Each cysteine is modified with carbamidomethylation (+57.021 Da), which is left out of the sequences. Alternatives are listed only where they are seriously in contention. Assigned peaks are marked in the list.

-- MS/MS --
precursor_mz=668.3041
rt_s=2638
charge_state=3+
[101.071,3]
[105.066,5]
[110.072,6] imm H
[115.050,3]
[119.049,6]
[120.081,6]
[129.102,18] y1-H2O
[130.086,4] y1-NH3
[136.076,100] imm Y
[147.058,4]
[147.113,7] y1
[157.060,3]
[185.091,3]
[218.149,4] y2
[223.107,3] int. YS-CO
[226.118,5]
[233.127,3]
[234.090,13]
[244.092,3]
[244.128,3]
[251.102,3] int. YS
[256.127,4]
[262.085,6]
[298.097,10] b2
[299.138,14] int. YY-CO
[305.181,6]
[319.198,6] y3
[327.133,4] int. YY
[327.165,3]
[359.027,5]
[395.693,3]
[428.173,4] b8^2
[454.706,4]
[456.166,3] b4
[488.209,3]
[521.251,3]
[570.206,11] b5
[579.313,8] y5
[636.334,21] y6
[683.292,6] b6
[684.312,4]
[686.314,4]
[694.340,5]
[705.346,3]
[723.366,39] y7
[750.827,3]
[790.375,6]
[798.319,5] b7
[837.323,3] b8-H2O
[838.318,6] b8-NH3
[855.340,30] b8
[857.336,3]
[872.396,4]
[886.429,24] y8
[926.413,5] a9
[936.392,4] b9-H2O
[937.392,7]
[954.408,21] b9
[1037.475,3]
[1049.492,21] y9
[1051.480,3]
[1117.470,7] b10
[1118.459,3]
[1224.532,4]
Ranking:
#1 CHSANLN[+0.9840]GVYYSGPYTAK 0.99
Modifications: deamidation on N7
Molecular formula: C88H127N23O29S
Calculated mass: 2001.8891 Da
Intensity explained: 73%
Backbone bonds with an ion: 14 of 17
Protein: Fibrinogen-like protein 1 (FGL1, Q08830)
Residues: 261-278
Observed mass: 2001.890 Da

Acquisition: The sample was prepared from Homo sapiens. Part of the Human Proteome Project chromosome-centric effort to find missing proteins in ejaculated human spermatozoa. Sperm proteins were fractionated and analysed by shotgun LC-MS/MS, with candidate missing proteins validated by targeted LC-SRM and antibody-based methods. The proteins had been digested by trypsin. The technique used to fragment the peptides was HCD.